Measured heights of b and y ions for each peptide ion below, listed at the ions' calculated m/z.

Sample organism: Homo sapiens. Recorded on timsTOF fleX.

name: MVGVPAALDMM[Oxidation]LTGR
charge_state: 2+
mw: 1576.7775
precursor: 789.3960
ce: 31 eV
MZ: [231.12, 232.14, 288.14, 387.21, 484.26, 555.30, 593.31, 724.35, 739.42, 839.38, 952.46, 1023.50, 1094.53, 1132.52, 1191.59, 1347.68]
intensity: [666, 405, 261, 999, 572, 427, 246, 340, 405, 282, 275, 362, 268, 369, 500, 217]
label: ["b2", "y2", "b3", "b4", "b5", "b6", "y5", "y6", "b8", "y7", "y8", "y9", "y10", "b11", "y11", "y13"]

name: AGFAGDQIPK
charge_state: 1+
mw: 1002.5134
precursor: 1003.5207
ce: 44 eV
MZ: [485.31, 519.22, 647.28, 657.36, 728.39, 760.36, 875.46]
intensity: [948, 833, 999, 577, 999, 845, 653]
label: ["y4", "b6", "b7", "y6", "y7", "b8", "y8"]

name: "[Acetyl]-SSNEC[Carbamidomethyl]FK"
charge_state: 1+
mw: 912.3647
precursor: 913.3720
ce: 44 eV
MZ: [294.18, 331.12, 454.21, 460.17, 583.25, 620.20, 697.30, 767.27, 784.33]
intensity: [335, 392, 999, 492, 110, 408, 466, 277, 466]
label: ["y2", "b3", "y3", "b4", "y4", "b5", "y5", "b6", "y6"]

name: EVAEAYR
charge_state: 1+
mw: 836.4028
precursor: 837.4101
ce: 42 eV
MZ: [300.16, 409.22, 429.20, 500.24, 609.30, 708.37]
intensity: [408, 583, 751, 999, 352, 408]
label: ["b3", "y3", "b4", "b5", "y5", "y6"]

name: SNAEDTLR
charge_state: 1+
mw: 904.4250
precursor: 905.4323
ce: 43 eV
MZ: [288.20, 389.25, 504.28, 618.24, 704.36]
intensity: [999, 617, 627, 553, 478]
label: ["y2", "y3", "y4", "b6", "y6"]

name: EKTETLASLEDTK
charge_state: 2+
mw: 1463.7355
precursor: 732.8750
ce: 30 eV
MZ: [359.19, 492.23, 589.28, 692.35, 702.37, 763.38, 773.40, 876.47, 973.52, 977.51, 1106.56, 1207.61, 1217.59]
intensity: [311, 559, 999, 623, 430, 548, 655, 236, 698, 398, 322, 215, 902]
label: ["b3", "y4", "b5", "y6", "b6", "y7", "b7", "y8", "b9", "y9", "y10", "y11", "b11"]

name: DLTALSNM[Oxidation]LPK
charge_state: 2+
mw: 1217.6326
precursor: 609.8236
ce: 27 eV
MZ: [229.12, 330.17, 357.25, 401.20, 514.29, 601.32, 618.33, 705.36, 715.36, 818.44, 862.40, 889.48, 975.48, 990.53]
intensity: [508, 463, 346, 625, 352, 977, 301, 999, 56, 703, 262, 206, 569, 631]
label: ["b2", "b3", "y3", "b4", "b5", "b6", "y5", "y6", "b7", "y7", "b8", "y8", "b9", "y9"]

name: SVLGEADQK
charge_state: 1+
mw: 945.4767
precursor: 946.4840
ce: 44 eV
MZ: [390.20, 461.24, 486.26, 590.28, 647.30, 672.32, 760.38, 800.38]
intensity: [555, 904, 491, 301, 999, 888, 904, 761]
label: ["y3", "y4", "b5", "y5", "y6", "b7", "y7", "b8"]